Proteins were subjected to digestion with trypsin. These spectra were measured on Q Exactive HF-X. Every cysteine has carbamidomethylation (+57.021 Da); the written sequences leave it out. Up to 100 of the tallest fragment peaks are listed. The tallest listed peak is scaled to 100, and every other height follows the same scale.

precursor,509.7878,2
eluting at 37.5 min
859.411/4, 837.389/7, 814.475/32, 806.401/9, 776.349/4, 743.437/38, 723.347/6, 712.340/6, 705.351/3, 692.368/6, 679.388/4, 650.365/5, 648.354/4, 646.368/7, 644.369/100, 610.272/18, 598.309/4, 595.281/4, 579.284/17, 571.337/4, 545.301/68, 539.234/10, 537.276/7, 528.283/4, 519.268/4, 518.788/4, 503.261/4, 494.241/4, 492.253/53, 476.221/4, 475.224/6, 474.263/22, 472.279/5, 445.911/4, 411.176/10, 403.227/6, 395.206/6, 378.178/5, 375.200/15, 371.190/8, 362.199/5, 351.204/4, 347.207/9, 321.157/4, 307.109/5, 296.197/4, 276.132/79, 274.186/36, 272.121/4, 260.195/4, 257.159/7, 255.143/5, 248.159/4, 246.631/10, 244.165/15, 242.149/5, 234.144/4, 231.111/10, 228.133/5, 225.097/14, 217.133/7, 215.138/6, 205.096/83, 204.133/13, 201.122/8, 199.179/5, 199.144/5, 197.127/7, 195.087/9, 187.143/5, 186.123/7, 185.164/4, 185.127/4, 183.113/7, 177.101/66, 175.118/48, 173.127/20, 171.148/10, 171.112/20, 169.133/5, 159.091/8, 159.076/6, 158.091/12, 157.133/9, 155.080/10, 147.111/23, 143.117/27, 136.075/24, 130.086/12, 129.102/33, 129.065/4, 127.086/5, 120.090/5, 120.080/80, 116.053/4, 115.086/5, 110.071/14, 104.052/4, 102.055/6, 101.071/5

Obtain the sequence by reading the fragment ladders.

Precursor at m/z 509.7878 and 2+, hence neutral mass 1017.561 Da.

Beginning at water plus a proton (19.018), read the y ions from the C-terminus:
y1 175.118: +156.100 = R
y2 274.186: +99.068 = V
y3 403.227: +129.041 = E
y? 644.369: +241.142 = a gap that may be L/I + Q (this step gives no order)
y? 743.437: +99.068 = V
y? 814.475: +71.038 = A
Beyond the last y ion, up to the whole peptide (MH+): 204.09 = a gap that may be F + G (this step gives no order)

b ions in order from the N-terminus, measured from a proton (1.007):
b2 205.096: +204.089 = a gap that may be F + G (this step gives no order)
b3 276.132: +71.036 = A
b4 375.200: +99.068 = V
b5 474.263: +99.063 = V
b6 545.301: +71.038 = A

The complement of y 403.227 lies 71.05 from b 545.301: A

Together the steps give <204.089>AVVAAEVR, with each open stretch written as its mass.

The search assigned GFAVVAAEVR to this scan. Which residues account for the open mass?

Gap 204.089 -> GF (204.090)
The whole peptide comes to 1017.561 Da, against 1017.561 measured.

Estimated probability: 99%
Ions assigned:
mz,ion
175.118,y1+
274.186,y2+
403.227,y3+
644.369,y6+
743.437,y7+
814.475,y8+
205.096,b2+
276.132,b3+
375.200,b4+
474.263,b5+
545.301,b6+
158.091,y1-NH3+
257.159,y2-NH3+
177.101,a2+
347.207,a4+
143.117,int(AV-CO)
171.112,int(AV)
171.148,int(VV-CO)
199.144,int(VV)
242.149,int(VAA)
272.121,int(AAE)
371.190,int(VAAE)
102.055,E immonium
120.080,F immonium
Looks chimeric with: SHWQALNLSPGYR, 3+, precursor 510.26. Ions: b2+ 225.097, b3+ 411.176, y4+ 492.253, b4+ 539.234, y5+ 579.284, b5+ 610.272, y6+ 692.368, b6+ 723.347, b7+ 837.389